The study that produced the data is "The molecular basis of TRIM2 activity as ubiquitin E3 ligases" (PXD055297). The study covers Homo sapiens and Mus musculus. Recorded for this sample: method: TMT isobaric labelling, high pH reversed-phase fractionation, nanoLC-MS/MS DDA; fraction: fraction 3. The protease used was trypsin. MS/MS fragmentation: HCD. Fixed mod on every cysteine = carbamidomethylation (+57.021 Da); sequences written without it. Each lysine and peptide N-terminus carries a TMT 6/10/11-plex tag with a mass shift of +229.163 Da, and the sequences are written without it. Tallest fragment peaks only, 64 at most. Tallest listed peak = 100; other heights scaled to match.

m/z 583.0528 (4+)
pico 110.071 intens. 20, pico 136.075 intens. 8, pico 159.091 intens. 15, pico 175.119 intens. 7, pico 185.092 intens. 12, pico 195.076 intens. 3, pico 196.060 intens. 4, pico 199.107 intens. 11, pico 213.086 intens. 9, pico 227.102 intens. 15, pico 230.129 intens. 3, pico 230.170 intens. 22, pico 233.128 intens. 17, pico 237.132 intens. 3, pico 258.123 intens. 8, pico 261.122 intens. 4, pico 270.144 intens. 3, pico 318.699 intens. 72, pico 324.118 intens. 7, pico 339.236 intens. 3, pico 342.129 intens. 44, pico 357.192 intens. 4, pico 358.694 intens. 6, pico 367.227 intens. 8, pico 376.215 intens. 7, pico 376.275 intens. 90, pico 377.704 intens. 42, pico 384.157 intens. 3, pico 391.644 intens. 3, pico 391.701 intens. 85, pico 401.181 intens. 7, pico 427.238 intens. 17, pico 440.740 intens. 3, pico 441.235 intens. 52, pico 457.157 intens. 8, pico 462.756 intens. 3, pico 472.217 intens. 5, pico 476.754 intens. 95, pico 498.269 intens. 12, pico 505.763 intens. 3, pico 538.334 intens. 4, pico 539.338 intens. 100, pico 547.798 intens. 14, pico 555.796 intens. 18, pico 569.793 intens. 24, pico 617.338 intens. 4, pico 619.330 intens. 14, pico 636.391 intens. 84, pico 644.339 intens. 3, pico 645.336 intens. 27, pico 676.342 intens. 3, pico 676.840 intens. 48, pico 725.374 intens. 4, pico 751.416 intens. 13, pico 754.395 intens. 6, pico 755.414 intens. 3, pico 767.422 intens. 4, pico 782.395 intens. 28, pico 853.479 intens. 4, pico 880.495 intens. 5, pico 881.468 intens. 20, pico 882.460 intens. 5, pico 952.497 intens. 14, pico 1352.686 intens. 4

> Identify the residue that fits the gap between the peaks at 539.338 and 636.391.
Spacing 97.053 -> proline (P), residue mass 97.053.

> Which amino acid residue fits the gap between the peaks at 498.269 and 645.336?
Between the peaks lies a gap of 147.067, matching phenylalanine (F), for which the residue mass is 147.068.

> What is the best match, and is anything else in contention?
HMFHVAWVDPEDPYK
Certainty: 99%

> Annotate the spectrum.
[(110.071, "immonium H"), (136.075, "immonium Y"), (159.091, "immonium W"), (185.092, "internal DP-CO"), (199.107, "internal PE-CO"), (213.086, "internal DP"), (227.102, "internal PE"), (230.129, "internal AW-CO"), (230.170, "whole tag"), (233.128, "internal PY-CO"), (237.132, "internal HV"), (258.123, "internal AW"), (261.122, "internal PY"), (318.699, "y3 2+"), (324.118, "internal DPE-H2O"), (339.236, "a1"), (342.129, "internal DPE"), (357.192, "internal VAW"), (367.227, "b1"), (376.215, "y4 2+"), (376.275, "y1"), (391.701, "b4 2+"), (401.181, "internal WVD"), (441.235, "b5 2+"), (457.157, "internal DPED"), (472.217, "internal AWVD"), (476.754, "b6 2+"), (498.269, "b2"), (539.338, "y2"), (569.793, "b7 2+"), (617.338, "a3"), (619.330, "b8 2+"), (636.391, "y3"), (645.336, "b3"), (676.840, "b9 2+"), (725.374, "b10 2+"), (751.416, "y4"), (754.395, "a4"), (782.395, "b4"), (881.468, "b5"), (952.497, "b6"), (1352.686, "b9")]